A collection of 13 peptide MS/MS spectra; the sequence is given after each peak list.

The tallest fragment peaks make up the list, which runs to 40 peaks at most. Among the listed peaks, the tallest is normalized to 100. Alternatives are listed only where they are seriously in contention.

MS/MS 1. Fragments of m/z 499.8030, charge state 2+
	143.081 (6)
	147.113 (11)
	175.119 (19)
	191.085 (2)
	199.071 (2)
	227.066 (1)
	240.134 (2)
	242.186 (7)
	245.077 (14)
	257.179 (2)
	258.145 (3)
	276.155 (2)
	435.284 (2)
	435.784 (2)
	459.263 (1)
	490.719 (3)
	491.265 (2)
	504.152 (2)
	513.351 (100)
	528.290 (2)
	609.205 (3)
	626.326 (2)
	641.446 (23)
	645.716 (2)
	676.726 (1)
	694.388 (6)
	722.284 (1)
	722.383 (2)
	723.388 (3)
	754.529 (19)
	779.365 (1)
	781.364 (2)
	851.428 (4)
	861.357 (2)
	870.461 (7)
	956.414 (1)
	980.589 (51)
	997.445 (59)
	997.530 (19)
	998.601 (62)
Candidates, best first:
- EDIKPLKR	0.99
Peak annotations: 175.12 = y1, 227.07 = b2-18, 245.08 = b2, 257.18 = y4^2, 435.28 = y7^2, 435.78 = y7^2+i, 513.35 = y4, 641.45 = y5, 754.53 = y6, 998.60 = prec

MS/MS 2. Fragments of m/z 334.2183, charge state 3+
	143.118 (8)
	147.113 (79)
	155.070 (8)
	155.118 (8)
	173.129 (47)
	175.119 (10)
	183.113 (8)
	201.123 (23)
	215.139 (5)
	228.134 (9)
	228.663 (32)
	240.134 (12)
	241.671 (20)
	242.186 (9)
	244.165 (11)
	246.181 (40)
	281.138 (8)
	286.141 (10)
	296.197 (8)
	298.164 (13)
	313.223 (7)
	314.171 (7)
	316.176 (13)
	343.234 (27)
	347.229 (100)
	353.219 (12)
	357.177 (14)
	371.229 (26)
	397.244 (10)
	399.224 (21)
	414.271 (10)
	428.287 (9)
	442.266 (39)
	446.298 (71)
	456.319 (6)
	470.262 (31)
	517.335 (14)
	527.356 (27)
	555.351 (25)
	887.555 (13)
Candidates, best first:
- IKEIAVTVK	0.99
Peak annotations: 147.11 = y1, 173.13 = int(VT-28), 183.11 = int(VT-18), 201.12 = int(VT), 215.14 = y4-17^2, 242.19 = b2, 246.18 = y2, 314.17 = int(EIA), 343.23 = a3, 347.23 = y3, 353.22 = b3-18, 371.23 = b3, 428.29 = y4-18, 442.27 = int(KEIA), 446.30 = y4, 517.34 = y5, 527.36 = a5, 555.35 = b5, 887.56 = y8

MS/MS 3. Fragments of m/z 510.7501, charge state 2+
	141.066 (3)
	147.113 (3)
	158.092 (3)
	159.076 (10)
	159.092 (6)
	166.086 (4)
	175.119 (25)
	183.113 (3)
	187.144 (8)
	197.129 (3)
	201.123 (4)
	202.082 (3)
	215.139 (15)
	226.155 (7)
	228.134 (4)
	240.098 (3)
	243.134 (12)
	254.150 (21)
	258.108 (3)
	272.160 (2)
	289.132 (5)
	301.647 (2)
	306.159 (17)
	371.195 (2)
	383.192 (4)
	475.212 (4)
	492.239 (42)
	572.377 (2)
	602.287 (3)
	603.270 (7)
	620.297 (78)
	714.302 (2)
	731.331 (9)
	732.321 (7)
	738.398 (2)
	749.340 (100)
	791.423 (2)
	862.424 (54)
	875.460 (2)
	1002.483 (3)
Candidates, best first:
- GTLEQWMR	0.99
Peak annotations: 141.07 = b2-18, 158.09 = y1-17, 159.08 = b2, 159.09 = immonium W, 175.12 = y1, 187.14 = int(TL-28), 197.13 = int(TL-18), 215.14 = int(TL), 240.10 = int(EQ-18), 243.13 = int(LE), 254.15 = b3-18, 258.11 = int(EQ), 272.16 = b3, 289.13 = y2-17, 306.16 = y2, 371.20 = int(LEQ), 383.19 = b4-18, 475.21 = y3-17, 492.24 = y3, 602.29 = y4-18, 603.27 = y4-17, 620.30 = y4, 731.33 = y5-18, 732.32 = y5-17, 749.34 = y5, 862.42 = y6

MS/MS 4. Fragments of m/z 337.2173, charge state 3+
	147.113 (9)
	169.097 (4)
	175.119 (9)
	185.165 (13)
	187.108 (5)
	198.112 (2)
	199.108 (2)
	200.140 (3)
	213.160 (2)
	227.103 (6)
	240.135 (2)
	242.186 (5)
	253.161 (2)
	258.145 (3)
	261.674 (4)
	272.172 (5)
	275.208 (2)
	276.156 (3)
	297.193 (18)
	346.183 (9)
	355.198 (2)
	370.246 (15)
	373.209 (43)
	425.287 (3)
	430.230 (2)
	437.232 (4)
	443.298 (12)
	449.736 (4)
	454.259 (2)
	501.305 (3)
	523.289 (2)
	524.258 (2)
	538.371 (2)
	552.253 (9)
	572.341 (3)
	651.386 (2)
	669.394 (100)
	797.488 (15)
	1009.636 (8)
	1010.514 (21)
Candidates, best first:
- VLKPAKPEK	0.99
Peak annotations: 147.11 = y1, 169.10 = int(PA), 185.17 = a2, 187.11 = y3^2, 199.11 = int(PE-28), 200.14 = int(AK), 213.16 = b2, 227.10 = int(PE), 242.19 = int(LK), 258.15 = y2-18, 276.16 = y2, 297.19 = int(KPA), 355.20 = y3-18, 373.21 = y3, 425.29 = int(KPAK), 501.31 = y4, 523.29 = int(PAKPE), 572.34 = y5, 651.39 = y6-18, 669.39 = y6, 797.49 = y7, 1009.64 = prec

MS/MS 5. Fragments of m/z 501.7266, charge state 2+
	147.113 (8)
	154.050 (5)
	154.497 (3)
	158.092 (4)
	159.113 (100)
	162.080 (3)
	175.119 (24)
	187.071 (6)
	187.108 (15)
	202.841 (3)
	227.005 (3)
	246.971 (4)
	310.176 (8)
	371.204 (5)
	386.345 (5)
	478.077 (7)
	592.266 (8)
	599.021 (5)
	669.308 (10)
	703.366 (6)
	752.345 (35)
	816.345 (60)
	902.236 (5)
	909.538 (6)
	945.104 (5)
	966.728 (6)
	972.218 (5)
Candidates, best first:
- SVM(ox)TEEYK	0.98
Peak annotations: 147.11 = y1, 159.11 = a2, 187.11 = b2, 310.18 = y2, 669.31 = y5, 752.35 = y6-64, 816.35 = y6

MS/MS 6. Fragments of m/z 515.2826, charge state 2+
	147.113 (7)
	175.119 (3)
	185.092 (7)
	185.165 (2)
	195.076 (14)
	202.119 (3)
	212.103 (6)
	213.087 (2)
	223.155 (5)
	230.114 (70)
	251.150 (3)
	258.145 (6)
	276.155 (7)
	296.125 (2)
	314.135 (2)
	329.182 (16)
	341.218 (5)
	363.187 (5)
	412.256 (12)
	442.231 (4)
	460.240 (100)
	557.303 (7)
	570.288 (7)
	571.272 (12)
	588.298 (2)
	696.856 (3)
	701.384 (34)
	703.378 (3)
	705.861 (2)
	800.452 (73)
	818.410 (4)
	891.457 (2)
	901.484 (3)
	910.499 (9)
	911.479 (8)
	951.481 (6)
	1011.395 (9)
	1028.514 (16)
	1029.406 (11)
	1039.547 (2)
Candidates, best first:
- TQVLQPSEK	0.99
Peak annotations: 147.11 = y1, 185.09 = int(PS), 202.12 = a2, 212.10 = b2-18, 213.09 = b2-17, 230.11 = b2, 258.15 = y2-18, 276.16 = y2, 296.13 = int(PSE-18), 314.14 = int(PSE), 329.18 = b3, 341.22 = int(QVL), 363.19 = y3, 442.23 = y4-18, 460.24 = y4, 570.29 = y5-18, 571.27 = y5-17, 588.30 = y5, 701.38 = y6, 800.45 = y7, 910.50 = y8-18, 911.48 = y8-17

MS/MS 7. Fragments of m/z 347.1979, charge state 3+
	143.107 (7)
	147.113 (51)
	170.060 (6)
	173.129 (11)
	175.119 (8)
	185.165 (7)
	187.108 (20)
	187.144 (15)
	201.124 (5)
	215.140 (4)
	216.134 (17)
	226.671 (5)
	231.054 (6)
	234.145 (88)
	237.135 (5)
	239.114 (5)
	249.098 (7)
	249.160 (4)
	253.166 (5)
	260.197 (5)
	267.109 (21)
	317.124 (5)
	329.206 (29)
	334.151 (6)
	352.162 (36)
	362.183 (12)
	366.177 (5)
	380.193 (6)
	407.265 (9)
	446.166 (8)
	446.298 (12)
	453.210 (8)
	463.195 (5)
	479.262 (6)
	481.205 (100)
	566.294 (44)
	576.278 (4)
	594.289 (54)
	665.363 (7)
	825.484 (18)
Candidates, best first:
- DVHELVLSK	0.99
Peak annotations: 147.11 = y1, 173.13 = int(LS-28), 187.11 = a2, 201.12 = int(LS), 215.14 = y4-17^2, 216.13 = y2-18, 234.15 = y2, 237.14 = int(VH), 239.11 = int(HE-28), 249.10 = int(HE-18), 267.11 = int(HE), 334.15 = b3-18, 352.16 = b3, 362.18 = int(HEL-18), 366.18 = int(VHE), 380.19 = int(HEL), 446.30 = y4, 453.21 = a4, 463.20 = b4-18, 479.26 = int(VHEL), 481.21 = b4, 566.29 = a5, 576.28 = b5-18, 594.29 = b5, 825.48 = y7

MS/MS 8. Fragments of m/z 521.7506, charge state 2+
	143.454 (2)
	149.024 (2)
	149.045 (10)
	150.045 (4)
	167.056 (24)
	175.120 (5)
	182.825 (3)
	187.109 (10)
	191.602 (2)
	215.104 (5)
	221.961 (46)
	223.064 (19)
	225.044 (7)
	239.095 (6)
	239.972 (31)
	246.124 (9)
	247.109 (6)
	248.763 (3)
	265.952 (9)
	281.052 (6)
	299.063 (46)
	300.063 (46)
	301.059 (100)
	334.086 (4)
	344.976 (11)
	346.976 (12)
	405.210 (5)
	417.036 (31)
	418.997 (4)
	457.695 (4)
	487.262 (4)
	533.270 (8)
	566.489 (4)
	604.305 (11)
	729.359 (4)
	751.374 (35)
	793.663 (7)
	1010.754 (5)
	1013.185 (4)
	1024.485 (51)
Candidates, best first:
- QYFAQTER	0.90
Peak annotations: 175.12 = y1, 405.21 = y3, 533.27 = y4, 604.31 = y5, 751.37 = y6

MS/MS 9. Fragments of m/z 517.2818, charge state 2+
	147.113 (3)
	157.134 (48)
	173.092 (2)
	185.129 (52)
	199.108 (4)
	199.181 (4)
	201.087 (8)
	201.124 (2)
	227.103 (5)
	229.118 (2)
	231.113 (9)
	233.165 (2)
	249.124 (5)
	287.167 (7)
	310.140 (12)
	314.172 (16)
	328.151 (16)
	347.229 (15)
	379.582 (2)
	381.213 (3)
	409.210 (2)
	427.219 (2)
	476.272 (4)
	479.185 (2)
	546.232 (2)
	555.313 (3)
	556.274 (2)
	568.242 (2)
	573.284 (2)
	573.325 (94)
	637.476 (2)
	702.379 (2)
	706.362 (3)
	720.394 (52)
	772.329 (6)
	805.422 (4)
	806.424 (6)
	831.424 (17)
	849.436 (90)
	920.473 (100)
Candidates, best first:
- IAEFPETVK	0.99
Peak annotations: 147.11 = y1, 157.13 = a2, 173.09 = int(AE-28), 185.13 = b2, 199.11 = int(PE-28), 201.09 = int(AE), 201.12 = int(TV), 227.10 = int(PE), 287.17 = y5^2, 310.14 = int(PET-18), 314.17 = b3, 328.15 = int(PET), 347.23 = y3, 427.22 = int(PETV), 476.27 = y4, 555.31 = y5-18, 573.33 = y5, 702.38 = y6-18, 720.39 = y6, 831.42 = y7-18, 849.44 = y7, 920.47 = y8

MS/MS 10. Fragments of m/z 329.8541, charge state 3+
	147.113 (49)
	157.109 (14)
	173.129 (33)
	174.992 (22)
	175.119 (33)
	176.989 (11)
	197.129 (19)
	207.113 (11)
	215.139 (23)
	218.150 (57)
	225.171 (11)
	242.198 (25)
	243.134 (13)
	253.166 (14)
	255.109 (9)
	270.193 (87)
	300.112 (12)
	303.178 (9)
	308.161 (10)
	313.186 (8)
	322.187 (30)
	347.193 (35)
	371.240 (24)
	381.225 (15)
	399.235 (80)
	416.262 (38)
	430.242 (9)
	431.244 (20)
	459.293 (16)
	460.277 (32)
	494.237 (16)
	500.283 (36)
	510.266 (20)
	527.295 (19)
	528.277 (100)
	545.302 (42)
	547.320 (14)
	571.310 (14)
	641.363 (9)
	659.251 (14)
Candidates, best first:
- RLEELEAK	0.99
Peak annotations: 147.11 = y1, 215.14 = int(LE-28), 218.15 = y2, 242.20 = a2, 243.13 = int(LE), 253.17 = b2-17, 270.19 = b2, 347.19 = y3, 371.24 = a3, 381.23 = b3-18, 399.24 = b3, 460.28 = y4, 500.28 = a4, 510.27 = b4-18, 528.28 = b4, 571.31 = y5-18, 641.36 = b5

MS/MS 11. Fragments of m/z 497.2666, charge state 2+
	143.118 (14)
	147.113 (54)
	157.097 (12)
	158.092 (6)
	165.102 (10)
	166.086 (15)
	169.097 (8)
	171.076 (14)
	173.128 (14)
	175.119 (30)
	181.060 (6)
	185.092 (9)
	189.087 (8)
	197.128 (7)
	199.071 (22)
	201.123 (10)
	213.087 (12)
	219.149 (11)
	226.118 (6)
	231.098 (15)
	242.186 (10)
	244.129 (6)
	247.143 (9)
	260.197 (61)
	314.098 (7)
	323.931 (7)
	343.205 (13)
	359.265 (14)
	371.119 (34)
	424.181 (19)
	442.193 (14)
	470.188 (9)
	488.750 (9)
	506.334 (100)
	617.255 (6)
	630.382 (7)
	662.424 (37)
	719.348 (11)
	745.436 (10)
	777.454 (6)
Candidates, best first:
- ESDGVFVLK	0.99
Peak annotations: 147.11 = y1, 157.10 = int(GV), 189.09 = a2, 199.07 = b2-18, 219.15 = int(VF-28), 242.19 = y2-18, 247.14 = int(VF), 260.20 = y2, 314.10 = b3-18, 359.27 = y3, 371.12 = b4-18, 470.19 = b5-18, 488.75 = prec-17^2, 506.33 = y4, 617.26 = b6-18, 662.42 = y6, 777.45 = y7

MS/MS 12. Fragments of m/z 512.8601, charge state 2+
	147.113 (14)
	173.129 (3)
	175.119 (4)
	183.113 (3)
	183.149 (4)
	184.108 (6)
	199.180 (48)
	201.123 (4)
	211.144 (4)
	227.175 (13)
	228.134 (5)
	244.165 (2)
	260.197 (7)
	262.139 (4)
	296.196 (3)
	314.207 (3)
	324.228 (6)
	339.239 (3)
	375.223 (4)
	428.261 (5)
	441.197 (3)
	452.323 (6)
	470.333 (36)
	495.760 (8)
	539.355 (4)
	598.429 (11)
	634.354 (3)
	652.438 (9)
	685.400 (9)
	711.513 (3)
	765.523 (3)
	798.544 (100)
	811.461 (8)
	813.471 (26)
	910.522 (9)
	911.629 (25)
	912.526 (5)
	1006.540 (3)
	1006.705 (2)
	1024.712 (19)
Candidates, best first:
- IISLKPIIK	0.99
Peak annotations: 147.11 = y1, 173.13 = int(IS-28), 183.11 = int(IS-18), 183.15 = int(PI-28), 199.18 = a2, 201.12 = int(IS), 211.14 = int(PI), 227.18 = b2, 260.20 = y2, 296.20 = b3-18, 314.21 = b3, 324.23 = int(PII), 339.24 = int(LKP), 452.32 = y4-18, 470.33 = y4, 598.43 = y5, 652.44 = b6, 711.51 = y6, 765.52 = b7, 798.54 = y7, 911.63 = y8, 1024.71 = prec

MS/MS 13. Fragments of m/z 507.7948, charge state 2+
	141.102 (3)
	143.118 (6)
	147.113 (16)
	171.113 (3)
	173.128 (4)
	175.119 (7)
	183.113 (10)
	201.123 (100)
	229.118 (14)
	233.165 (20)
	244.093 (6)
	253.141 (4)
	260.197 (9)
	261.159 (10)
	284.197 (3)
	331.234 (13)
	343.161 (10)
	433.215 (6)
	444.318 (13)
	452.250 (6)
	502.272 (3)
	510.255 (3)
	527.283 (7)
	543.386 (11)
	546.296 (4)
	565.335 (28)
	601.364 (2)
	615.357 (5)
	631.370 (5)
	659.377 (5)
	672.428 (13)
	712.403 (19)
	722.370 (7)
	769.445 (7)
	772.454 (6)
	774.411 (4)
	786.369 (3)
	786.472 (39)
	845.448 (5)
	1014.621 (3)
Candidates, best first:
- DLNEVIAIK	0.99
Peak annotations: 147.11 = y1, 201.12 = a2, 229.12 = b2, 244.09 = int(NE), 260.20 = y2, 284.20 = int(VIA), 331.23 = y3, 343.16 = b3, 444.32 = y4, 543.39 = y5, 672.43 = y6, 769.45 = y7-17, 786.47 = y7

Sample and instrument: In terms of species, the sample is from Mus musculus. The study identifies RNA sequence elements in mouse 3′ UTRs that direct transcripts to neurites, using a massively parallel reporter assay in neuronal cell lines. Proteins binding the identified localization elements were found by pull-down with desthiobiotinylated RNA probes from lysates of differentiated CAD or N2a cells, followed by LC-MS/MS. Peptides were produced with trypsin as the protease. Mass spectrometer: Q Exactive HF. Note that fragments of known charge are reported as if singly charged.